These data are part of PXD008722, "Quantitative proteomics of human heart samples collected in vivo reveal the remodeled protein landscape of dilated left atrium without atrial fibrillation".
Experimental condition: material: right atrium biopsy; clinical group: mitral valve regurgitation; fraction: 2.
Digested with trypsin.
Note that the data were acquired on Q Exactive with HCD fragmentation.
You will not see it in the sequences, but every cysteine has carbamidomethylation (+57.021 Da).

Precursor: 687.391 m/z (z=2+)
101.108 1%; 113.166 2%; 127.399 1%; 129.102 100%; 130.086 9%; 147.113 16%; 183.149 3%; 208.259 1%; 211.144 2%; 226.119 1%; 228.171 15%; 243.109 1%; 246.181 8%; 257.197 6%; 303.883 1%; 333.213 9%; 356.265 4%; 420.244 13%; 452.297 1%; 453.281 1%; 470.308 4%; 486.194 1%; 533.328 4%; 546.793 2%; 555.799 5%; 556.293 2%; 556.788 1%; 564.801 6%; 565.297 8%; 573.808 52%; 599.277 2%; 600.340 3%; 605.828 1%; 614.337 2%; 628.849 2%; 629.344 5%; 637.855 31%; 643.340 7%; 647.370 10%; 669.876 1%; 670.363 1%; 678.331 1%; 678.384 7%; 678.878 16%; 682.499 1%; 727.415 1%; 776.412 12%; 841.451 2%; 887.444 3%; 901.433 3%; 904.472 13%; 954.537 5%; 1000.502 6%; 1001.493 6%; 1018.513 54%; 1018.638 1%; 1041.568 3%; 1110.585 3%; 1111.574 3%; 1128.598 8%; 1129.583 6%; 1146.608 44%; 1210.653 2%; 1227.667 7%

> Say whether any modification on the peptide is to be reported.
None to report.

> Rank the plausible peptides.
VKKNQENISSVK, probability 99%

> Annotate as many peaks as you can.
129.102 -> y1-H2O, 1018.513 -> y9, 573.808 -> y10 2+, 1146.608 -> y10, 637.855 -> y11 2+, 678.878 -> prec-NH3 2+, 147.113 -> y1, 228.171 -> b2, 904.472 -> y8, 420.244 -> y4, 776.412 -> y7, 647.370 -> y6, 130.086 -> y1-NH3, 333.213 -> y3, 1128.598 -> b10, 565.297 -> y10-NH3 2+, 246.181 -> y2, 1227.667 -> b11, 678.384 -> prec-H2O 2+, 1001.493 -> y9-NH3, 1000.502 -> y9-H2O, 257.197 -> int. KK, 1129.583 -> y10-NH3, 564.801 -> b10 2+, 555.799 -> b10-H2O 2+, 629.344 -> y11-NH3 2+, 954.537 -> b8, 356.265 -> b3, 470.308 -> b4, 533.328 -> y5, 1041.568 -> b9, 887.444 -> y8-NH3, 1111.574 -> b10-NH3, 1110.585 -> b10-H2O, 556.293 -> b10-NH3 2+, 841.451 -> b7, 211.144 -> b2-NH3, 628.849 -> y11-H2O 2+, 614.337 -> b11 2+, 101.108 -> Imm-K, 605.828 -> b11-NH3 2+, 486.194 -> int. NQEN, 243.109 -> int. NQ, 452.297 -> b4-H2O, 727.415 -> b6, 453.281 -> b4-NH3

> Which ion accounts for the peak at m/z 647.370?
Assignment for m/z 647.370: y6, i.e. the last 6 residues (NISSVK), charge 1+.

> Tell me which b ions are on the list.
b2, b3, b4, b6, b7, b8, b9, b10 and b11.

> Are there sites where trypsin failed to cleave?
Missed sites: 2, after K2 and K3.

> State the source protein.
Nebulette (NEBL, O76041), residues 738 to 749.